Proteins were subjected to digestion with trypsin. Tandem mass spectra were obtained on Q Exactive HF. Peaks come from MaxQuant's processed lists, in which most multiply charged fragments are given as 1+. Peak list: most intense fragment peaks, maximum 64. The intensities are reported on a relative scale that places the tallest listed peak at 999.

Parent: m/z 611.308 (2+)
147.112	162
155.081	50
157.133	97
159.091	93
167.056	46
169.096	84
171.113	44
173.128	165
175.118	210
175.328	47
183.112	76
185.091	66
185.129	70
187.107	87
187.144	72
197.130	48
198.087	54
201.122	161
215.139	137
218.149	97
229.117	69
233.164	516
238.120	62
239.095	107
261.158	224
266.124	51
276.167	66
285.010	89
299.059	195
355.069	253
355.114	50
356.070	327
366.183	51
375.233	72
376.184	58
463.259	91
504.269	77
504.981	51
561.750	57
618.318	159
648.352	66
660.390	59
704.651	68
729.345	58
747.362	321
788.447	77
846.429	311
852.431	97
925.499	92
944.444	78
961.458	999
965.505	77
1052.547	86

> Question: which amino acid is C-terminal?
Arginine, written R.

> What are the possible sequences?
- FLDVENELSR [confident, 99%]

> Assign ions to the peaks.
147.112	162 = unassigned
155.081	50 = unassigned
157.133	97 = unassigned
159.091	93 = unassigned
167.056	46 = unassigned
169.096	84 = unassigned
171.113	44 = unassigned
173.128	165 = int(LS-CO)
175.118	210 = y1+
175.328	47 = unassigned
183.112	76 = int(LS-H2O)
185.091	66 = unassigned
185.129	70 = unassigned
187.107	87 = unassigned
187.144	72 = unassigned
197.130	48 = unassigned
198.087	54 = unassigned
201.122	161 = int(LS)
215.139	137 = unassigned
218.149	97 = unassigned
229.117	69 = int(LD)
233.164	516 = a2+
238.120	62 = unassigned
239.095	107 = unassigned
261.158	224 = b2+
266.124	51 = unassigned
276.167	66 = unassigned
285.010	89 = unassigned
299.059	195 = unassigned
355.069	253 = unassigned
355.114	50 = unassigned
356.070	327 = unassigned
366.183	51 = unassigned
375.233	72 = y3+
376.184	58 = b3+
463.259	91 = unassigned
504.269	77 = y4+
504.981	51 = unassigned
561.750	57 = unassigned
618.318	159 = y5+
648.352	66 = unassigned
660.390	59 = unassigned
704.651	68 = unassigned
729.345	58 = y6-H2O+
747.362	321 = y6+
788.447	77 = unassigned
846.429	311 = y7+
852.431	97 = unassigned
925.499	92 = unassigned
944.444	78 = unassigned
961.458	999 = y8+
965.505	77 = unassigned
1052.547	86 = unassigned

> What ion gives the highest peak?
The identity of the m/z 961.458 peak is y8+: the last 8 residues (DVENELSR), charge 1+.

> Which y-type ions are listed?
y1, y3, y4, y5, y6, y7 and y8.

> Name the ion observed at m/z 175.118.
m/z 175.118 = y1+; the last residue (R), charge 1+.

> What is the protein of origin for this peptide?
Centromere protein F (CENPF, P49454), residues 1897 to 1906.